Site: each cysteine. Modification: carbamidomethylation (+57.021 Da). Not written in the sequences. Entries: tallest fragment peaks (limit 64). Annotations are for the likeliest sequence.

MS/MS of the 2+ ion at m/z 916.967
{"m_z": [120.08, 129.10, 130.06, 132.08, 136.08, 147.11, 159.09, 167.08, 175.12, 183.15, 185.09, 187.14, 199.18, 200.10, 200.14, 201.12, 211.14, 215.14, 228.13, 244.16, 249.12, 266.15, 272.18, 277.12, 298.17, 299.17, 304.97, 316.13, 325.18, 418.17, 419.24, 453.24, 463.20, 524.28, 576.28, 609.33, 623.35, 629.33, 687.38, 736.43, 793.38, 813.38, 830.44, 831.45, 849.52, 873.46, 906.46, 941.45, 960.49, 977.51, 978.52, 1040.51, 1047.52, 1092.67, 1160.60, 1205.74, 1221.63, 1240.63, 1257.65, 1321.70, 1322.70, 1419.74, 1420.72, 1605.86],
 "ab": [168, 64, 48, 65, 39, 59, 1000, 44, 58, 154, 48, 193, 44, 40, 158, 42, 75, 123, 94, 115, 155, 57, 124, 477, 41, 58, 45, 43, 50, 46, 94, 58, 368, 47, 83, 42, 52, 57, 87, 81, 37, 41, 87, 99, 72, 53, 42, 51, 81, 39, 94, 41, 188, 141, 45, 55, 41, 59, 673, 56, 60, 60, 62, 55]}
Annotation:
* 147.11 = y1
* 687.38 = y6
* 1047.52 = y9
* 1160.60 = y10
* 1257.65 = y11
* 629.33 = y11^2+
* 277.12 = b2
* 463.20 = b3
* 576.28 = b4
* 873.46 = b7
* 960.49 = b8
* 129.10 = y1-H2O
* 200.14 = y2-H2O
* 201.12 = y2-NH3
* 1240.63 = y11-NH3
* 249.12 = a2
* 183.15 = internal-LP-CO
* 211.14 = internal-LP
* 228.13 = internal-QV
* 298.17 = internal-PIS
* 299.17 = internal-QVA
* 316.13 = internal-EW
* 120.08 = imm(F)
* 159.09 = imm(W)
Matches:
1. FEWLPISSWNQQVAK	very strong
Monoisotopic mass: 1831.9257 Da; Explained intensity: 62%; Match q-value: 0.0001; Measured neutral mass: 1831.919 Da

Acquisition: Taxonomy: Mus musculus. Sample details: material: male germ cells; fraction: fraction 5. Proteins were cut into peptides with trypsin. For these measurements the instrument was Q Exactive HF and fragmentation was done by HCD.